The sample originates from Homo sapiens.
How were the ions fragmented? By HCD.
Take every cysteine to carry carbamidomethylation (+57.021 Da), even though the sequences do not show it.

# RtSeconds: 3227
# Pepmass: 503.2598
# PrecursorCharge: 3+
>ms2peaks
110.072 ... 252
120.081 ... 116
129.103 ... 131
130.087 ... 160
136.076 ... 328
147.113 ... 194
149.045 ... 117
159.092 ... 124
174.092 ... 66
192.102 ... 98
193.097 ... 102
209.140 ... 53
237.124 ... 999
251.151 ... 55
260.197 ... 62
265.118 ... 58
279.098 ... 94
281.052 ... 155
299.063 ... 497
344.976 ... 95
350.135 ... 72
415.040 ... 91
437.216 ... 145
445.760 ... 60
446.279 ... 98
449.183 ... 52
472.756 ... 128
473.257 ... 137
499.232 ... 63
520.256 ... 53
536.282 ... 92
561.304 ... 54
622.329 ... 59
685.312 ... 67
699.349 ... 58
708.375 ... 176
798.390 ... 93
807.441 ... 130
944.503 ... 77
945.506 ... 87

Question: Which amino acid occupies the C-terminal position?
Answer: Lysine [K].

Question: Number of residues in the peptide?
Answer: Number of residues: 12.

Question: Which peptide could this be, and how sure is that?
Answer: TYDALHVFDWIK
Probability: 99%

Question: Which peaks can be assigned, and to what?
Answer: 147.113 y1 | 260.197 y2 | 446.279 y3 | 561.304 y4 | 708.375 y5 | 807.441 y6 | 944.503 y7 | 472.756 y7++ | 622.329 y10++ | 265.118 b2 | 129.103 y1-H2O | 130.087 y1-NH3 | 237.124 a2 | 251.151 internal LH | 279.098 internal YD | 350.135 internal YDA | 437.216 internal DALH | 449.183 internal FDW | 499.232 internal HVFD | 110.072 H immonium | 120.081 F immonium | 136.076 Y immonium | 159.092 W immonium | 473.257 y7++ isotope | 945.506 y7 isotope